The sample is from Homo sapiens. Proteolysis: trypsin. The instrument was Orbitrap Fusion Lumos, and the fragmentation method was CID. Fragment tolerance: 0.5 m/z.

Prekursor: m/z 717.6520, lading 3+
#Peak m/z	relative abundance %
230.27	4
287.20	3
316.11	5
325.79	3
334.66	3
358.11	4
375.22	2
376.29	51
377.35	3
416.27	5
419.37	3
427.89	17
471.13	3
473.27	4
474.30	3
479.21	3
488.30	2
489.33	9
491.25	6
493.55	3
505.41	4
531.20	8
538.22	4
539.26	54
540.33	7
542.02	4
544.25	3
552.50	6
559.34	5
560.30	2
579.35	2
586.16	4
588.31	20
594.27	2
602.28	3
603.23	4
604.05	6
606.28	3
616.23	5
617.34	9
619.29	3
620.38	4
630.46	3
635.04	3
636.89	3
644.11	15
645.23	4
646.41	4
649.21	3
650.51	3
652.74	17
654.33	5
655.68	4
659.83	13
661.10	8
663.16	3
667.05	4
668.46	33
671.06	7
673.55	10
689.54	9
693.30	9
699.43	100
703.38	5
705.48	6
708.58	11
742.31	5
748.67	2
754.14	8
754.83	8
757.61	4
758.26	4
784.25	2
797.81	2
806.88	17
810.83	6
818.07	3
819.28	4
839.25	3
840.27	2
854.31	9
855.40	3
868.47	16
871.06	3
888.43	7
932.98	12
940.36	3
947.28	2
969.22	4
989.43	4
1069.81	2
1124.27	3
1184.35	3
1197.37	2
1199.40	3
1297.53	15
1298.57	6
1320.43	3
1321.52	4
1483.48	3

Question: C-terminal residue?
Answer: K, lysine.

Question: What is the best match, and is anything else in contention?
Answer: (ac)-MLEDIS(ph)EEDIWEYK(tmt)
Posterior probability: 99%

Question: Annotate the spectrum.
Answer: 539.26 y2, 376.29 y1, 668.46 y3, 806.88 b12(2+), 427.89 y4(2+), 868.47 y11(2+), 1297.53 b10, 644.11 b5, 932.98 y12(2+), 693.30 b11-H3PO4(2+), 854.31 y4, 531.20 b4, 540.33 y2 13C, 1298.57 b10 13C, 810.83 y10(2+), 705.48 y9-H3PO4(2+), 416.27 b3, 989.43 y13(2+), 645.23 b5 13C, 1184.35 b9, 1483.48 b11, 377.35 y1 13C, 855.40 y4 13C, 606.28 y7(2+), 287.20 b2

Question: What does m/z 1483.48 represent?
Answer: Peak at m/z 1483.48, assigned b11: the first 11 residues (MLEDISEEDIW), charge 1+.